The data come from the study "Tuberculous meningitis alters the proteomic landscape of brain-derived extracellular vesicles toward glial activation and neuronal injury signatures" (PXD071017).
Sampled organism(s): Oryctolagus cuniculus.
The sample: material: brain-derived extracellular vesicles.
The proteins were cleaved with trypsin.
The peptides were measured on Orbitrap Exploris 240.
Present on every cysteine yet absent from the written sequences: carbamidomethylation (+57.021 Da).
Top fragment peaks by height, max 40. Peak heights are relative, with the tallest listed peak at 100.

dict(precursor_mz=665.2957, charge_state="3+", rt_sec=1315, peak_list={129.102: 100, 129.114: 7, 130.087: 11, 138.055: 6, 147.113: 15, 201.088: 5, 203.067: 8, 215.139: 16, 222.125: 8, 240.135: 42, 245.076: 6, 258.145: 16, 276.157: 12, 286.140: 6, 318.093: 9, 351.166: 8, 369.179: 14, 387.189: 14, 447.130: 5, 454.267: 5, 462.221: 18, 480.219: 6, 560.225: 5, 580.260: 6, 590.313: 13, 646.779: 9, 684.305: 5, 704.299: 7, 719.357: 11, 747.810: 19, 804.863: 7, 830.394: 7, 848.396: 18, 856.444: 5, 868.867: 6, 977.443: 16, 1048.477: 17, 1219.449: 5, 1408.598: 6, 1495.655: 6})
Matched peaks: 129.10 -> y1-H2O, 240.14 -> b2-H2O, 747.81 -> y13++, 462.22 -> y4, 848.40 -> y7, 1048.48 -> y9, 258.15 -> b2, 977.44 -> y8, 147.11 -> y1, 387.19 -> b3, 369.18 -> b3-H2O, 590.31 -> y5, 276.16 -> y2, 719.36 -> y6, 130.09 -> y1-NH3, 646.78 -> y11++, 318.09 -> int SDD, 203.07 -> int SD, 830.39 -> y7-H2O, 704.30 -> y12++, 480.22 -> y8-H2O++, 245.08 -> int DE, 868.87 -> y15++, 580.26 -> y10-H2O++, 201.09 -> int EA
Best hit: EKEISDDEAEEEKGEEK - 99%
Monoisotopic mass: 1992.8648 Da
Precursor mass error: +0.3 ppm
Explained intensity: 80%
Bond coverage: 13 of 16
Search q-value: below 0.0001
Source protein: Heat shock protein HSP 90-beta (HSP90AB1, P30947)
Position in protein: 222-238
Species: Oryctolagus cuniculus
Observed mass: 1992.865 Da
Stretches of unproven order: E1-K2, D7-E8, G14-E15